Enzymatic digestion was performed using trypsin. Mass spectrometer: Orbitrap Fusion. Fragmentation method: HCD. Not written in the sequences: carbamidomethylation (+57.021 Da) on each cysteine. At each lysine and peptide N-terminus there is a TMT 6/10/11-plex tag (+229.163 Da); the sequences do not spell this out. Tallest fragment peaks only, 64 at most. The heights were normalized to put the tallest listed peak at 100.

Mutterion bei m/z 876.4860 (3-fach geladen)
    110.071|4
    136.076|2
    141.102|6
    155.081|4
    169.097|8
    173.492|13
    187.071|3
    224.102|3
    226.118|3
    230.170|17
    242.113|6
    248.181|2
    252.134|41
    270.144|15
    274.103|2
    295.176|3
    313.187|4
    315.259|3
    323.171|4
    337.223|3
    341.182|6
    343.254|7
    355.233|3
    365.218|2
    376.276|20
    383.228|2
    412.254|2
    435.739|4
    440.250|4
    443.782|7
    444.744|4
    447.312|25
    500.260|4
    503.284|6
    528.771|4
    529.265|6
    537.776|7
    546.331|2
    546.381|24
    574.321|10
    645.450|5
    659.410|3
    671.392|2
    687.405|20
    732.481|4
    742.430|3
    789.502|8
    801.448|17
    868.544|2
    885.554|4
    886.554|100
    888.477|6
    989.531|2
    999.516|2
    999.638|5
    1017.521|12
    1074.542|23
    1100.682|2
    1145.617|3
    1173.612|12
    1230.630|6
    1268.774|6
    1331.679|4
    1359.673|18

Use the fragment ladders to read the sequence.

From precursor m/z 876.4860 and charge 3+, the neutral mass comes to 2626.436 Da.

The y ladder begins at 19.018 (water plus a proton) and is read from the C-terminus:
y1 376.276: +357.258 = K(+229.16)
y2 447.312: +71.036 = A
y3 546.381: +99.069 = V
y4 645.450: +99.069 = V
y5 732.481: +87.031 = S
y6 789.502: +57.021 = G
y7 886.554: +97.052 = P
y8 999.638: +113.084 = L/I
y9 1100.682: +101.044 = T
y11 1268.774: +168.092 = a gap that could be A + P
Difference between MH+ and the last y ion: 1358.67 = a stretch that the mass alone does not identify

b-ion series, N-terminus onward, starting at 1.007 (a proton):
b1 343.254: +342.247 = L/I with the terminal +229.16
b2 503.284: +160.030 = C(+57.02)
b3 574.321: +71.037 = A
b4 687.405: +113.084 = L/I
b5 801.448: +114.043 = N
b6 888.477: +87.029 = S
b7 1017.521: +129.044 = E
b8 1074.542: +57.021 = G
b9 1173.612: +99.070 = V
b10 1230.630: +57.018 = G
b11 1359.673: +129.043 = E

The steps fix LCALNSEGVGE[168.092]TLPGSVVAK, where a mass stands for residues that they leave open. L is written for L/I.

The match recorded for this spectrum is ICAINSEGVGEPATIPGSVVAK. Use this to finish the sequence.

The gap of 168.092 is PA, calculated 168.090.
The whole peptide comes to 2626.441 Da, against 2626.436 measured.

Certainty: confident, 99%
Ions assigned: 376.276 y1; 447.312 y2; 546.381 y3; 645.450 y4; 732.481 y5; 789.502 y6; 886.554 y7; 443.782 y7²⁺; 999.638 y8; 1100.682 y9; 1268.774 y11; 343.254 b1; 503.284 b2; 574.321 b3; 687.405 b4; 801.448 b5; 888.477 b6; 1017.521 b7; 1074.542 b8; 1173.612 b9; 1230.630 b10; 1359.673 b11; 868.544 y7-H2O; 999.516 b7-H2O; 315.259 a1; 546.331 a3; 659.410 a4; 989.531 a7; 1145.617 a9; 1331.679 a11; 141.102 int PA-CO; 155.081 int PG; 169.097 int PA; 187.071 int EG; 224.102 int PGS-H2O; 242.113 int PGS; 252.134 int PAT-H2O; 270.144 int PAT; 274.103 int SEG; 341.182 int PGSV; 383.228 int PATI; 440.250 int PGSVV; 230.170 whole tag